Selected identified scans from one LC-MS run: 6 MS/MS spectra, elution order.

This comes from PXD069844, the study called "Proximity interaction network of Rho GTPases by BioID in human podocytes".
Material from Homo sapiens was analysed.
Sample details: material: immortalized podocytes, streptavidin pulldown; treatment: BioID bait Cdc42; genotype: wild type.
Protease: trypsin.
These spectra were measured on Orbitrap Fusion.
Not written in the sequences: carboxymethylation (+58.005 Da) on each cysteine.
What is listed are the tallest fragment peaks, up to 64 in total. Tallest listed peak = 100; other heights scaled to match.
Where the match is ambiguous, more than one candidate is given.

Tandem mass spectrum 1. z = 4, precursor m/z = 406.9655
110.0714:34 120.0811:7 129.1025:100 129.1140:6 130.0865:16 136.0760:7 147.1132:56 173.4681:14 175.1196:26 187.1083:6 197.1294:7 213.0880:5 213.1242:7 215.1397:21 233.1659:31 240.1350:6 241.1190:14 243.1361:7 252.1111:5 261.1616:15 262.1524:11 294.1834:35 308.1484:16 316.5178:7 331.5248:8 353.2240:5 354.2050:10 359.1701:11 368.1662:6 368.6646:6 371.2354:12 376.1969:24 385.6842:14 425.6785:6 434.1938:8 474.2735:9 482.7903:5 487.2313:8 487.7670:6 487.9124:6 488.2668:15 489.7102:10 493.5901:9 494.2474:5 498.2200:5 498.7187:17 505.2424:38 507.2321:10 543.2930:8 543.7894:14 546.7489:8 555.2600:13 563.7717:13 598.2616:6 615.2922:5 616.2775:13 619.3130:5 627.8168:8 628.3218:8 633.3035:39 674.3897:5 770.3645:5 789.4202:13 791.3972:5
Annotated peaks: 175.1196: y1, 262.1524: y2, 376.1969: y3, 505.2424: y4, 633.3035: y5, 770.3645: y6, 385.6842: y6++, 507.2321: y8++, 563.7717: y9++, 627.8168: y10++, 371.2354: b3, 331.5248: b8+++, 359.1701: y3-NH3, 487.2313: y4-H2O, 615.2922: y5-H2O, 616.2775: y5-NH3, 308.1484: y5-H2O++, 434.1938: y7-NH3++, 498.2200: y8-H2O++, 498.7187: y8-NH3++, 555.2600: y9-NH3++, 619.3130: y10-NH3++, 240.1350: b2-H2O, 241.1190: b2-NH3, 353.2240: b3-H2O, 354.2050: b3-NH3, 488.2668: b8-NH3++, 215.1397: internal EL-CO, 243.1361: internal EL, 252.1111: internal NH, 110.0714: Imm-H, 129.1140: Imm-R, 628.3218: y10++ M+1
Possible peptides:
* KELKLENHQENSR [99%]
PTMs: none
Precursor error: +0.0 ppm
Bond coverage: 9 of 12
Precursor neutral mass: 1623.833 Da

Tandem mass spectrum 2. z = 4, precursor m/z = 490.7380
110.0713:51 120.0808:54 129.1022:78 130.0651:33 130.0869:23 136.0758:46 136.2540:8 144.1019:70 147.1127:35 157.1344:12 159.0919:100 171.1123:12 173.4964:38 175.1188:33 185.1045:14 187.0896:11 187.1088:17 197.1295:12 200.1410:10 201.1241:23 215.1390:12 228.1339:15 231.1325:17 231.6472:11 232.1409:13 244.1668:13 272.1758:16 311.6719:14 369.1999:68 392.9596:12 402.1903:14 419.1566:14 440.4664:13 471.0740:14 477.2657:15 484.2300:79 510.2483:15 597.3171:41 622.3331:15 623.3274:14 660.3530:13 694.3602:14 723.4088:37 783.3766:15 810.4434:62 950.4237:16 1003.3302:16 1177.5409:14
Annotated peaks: 175.1188: y1, 232.1409: y2, 369.1999: y3, 185.1045: y3++, 484.2300: y4, 597.3171: y5, 783.3766: y6, 950.4237: b8, 1177.5409: b10, 402.1903: b7-H2O++, 110.0713: Imm-H, 159.0919: Imm-W
Possible peptides:
* [Gln->pyro-Glu]-QKLHTDDELNWLDHGR [90%]
PTMs: cyclisation to pyroglutamate on the N-terminus
Precursor error: -0.3 ppm
Bond coverage: 7 of 15
Precursor neutral mass: 1958.923 Da

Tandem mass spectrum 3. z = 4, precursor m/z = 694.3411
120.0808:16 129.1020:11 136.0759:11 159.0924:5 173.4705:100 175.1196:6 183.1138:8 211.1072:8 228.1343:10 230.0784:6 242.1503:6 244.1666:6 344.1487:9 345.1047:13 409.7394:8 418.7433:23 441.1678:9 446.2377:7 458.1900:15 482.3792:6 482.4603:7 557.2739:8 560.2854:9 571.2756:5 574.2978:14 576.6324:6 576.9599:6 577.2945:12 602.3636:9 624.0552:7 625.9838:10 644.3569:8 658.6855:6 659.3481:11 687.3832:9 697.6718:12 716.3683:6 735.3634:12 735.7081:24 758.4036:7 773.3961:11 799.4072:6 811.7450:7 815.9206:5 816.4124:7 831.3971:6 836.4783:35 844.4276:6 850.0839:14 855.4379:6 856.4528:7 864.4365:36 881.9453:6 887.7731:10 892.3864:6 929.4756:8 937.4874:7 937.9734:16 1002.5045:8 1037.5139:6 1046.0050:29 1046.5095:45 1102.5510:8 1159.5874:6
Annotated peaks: 244.1666: y2, 602.3636: y5, 836.4783: y7, 418.7433: y7++, 758.4036: y13++, 815.9206: y14++, 864.4365: y15++, 576.6324: y15+++, 937.9734: y16++, 1002.5045: y17++, 1046.0050: y18++, 697.6718: y18+++, 1102.5510: y19++, 735.3634: y19+++, 887.7731: y23+++, 228.1343: b2, 458.1900: b4, 571.2756: b5, 129.1020: y1-H2O, 409.7394: y7-H2O++, 855.4379: y15-H2O++, 1037.5139: y18-NH3++, 211.1072: b2-NH3, 441.1678: b4-NH3, 831.3971: b15-NH3++, 344.1487: internal DDL, 345.1047: internal NDD, 120.0808: Imm-F, 1046.5095: y18++ M+1
Possible peptides:
* INDDLISEFPDKFGSCVPHTTRPK [99%]
PTMs: only the fixed ones
Precursor error: -1.0 ppm
Bond coverage: 13 of 23
Precursor neutral mass: 2773.335 Da

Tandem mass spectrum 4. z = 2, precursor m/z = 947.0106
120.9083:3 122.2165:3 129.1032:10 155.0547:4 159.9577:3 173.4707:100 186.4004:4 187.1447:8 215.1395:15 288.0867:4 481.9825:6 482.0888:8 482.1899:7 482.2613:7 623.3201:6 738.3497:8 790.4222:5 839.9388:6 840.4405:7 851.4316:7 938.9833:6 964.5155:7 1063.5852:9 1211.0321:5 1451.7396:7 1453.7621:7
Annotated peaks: 623.3201: y5, 738.3497: y6, 851.4316: y7, 964.5155: y8, 1063.5852: y9, 1451.7396: y12, 790.4222: y13++, 839.9388: y14++, 215.1395: b2, 187.1447: a2, 840.4405: y14++ M+1
Possible peptides:
* TLVKNCIVLIDSTPYR [99%]
PTMs: only the fixed ones
Precursor error: -0.6 ppm
Bond coverage: 8 of 15
Precursor neutral mass: 1892.007 Da

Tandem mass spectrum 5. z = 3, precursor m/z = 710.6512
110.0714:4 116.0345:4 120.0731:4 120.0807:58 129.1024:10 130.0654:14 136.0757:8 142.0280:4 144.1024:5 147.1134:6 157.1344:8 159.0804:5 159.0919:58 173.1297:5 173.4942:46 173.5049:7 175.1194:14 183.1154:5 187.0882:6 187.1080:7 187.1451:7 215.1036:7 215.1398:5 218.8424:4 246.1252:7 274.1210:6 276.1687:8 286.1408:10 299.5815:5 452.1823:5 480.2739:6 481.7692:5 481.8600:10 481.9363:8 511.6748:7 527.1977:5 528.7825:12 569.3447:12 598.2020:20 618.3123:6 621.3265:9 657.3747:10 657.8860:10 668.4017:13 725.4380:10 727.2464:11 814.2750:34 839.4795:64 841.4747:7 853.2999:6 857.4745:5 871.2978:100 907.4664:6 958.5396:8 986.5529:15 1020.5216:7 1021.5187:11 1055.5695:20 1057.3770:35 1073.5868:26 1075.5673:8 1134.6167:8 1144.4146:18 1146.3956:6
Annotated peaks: 175.1194: y1, 276.1687: y2, 598.2020: y4, 727.2464: y5, 814.2750: y6, 871.2978: y7, 1057.3770: y8, 1144.4146: y9, 569.3447: b5, 725.4380: b7, 839.4795: b8, 986.5529: b9, 1073.5868: b10, 853.2999: y7-H2O, 1055.5695: b10-H2O, 528.7825: b10-NH3++, 621.3265: b11-H2O++, 157.1344: a2, 187.1080: internal DV-CO, 215.1036: internal DV, 246.1252: internal SW-CO, 274.1210: internal SW, 120.0807: Imm-F, 159.0919: Imm-W
Possible peptides:
* ALRLDVGNFSWGSECCTR [99%]
PTMs: only the fixed ones
Precursor error: +0.5 ppm
Bond coverage: 11 of 17
Precursor neutral mass: 2128.932 Da

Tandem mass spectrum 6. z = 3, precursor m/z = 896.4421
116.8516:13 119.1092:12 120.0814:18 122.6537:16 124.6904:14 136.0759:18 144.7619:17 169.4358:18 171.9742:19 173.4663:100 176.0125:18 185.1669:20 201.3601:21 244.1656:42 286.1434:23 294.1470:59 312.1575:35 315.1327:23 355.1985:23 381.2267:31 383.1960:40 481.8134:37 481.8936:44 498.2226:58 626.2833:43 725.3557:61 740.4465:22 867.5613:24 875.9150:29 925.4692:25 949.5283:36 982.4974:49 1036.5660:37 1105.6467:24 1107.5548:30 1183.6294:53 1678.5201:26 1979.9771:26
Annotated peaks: 244.1656: y2, 381.2267: y3, 949.5283: y9, 1036.5660: y10, 1183.6294: y11, 875.9150: y16++, 312.1575: b3, 383.1960: b4, 498.2226: b5, 626.2833: b6, 725.3557: b7, 294.1470: b3-H2O, 355.1985: a4, 286.1434: internal VAD, 315.1327: internal ADQ, 120.0814: Imm-F, 136.0759: Imm-Y
Possible peptides:
* [Gln->pyro-Glu]-QTVADQVLVGSYCVFSNQGGLVHPK [90%]
PTMs: cyclisation to pyroglutamate on the N-terminus
Precursor error: -0.6 ppm
Bond coverage: 11 of 24
Precursor neutral mass: 2686.304 Da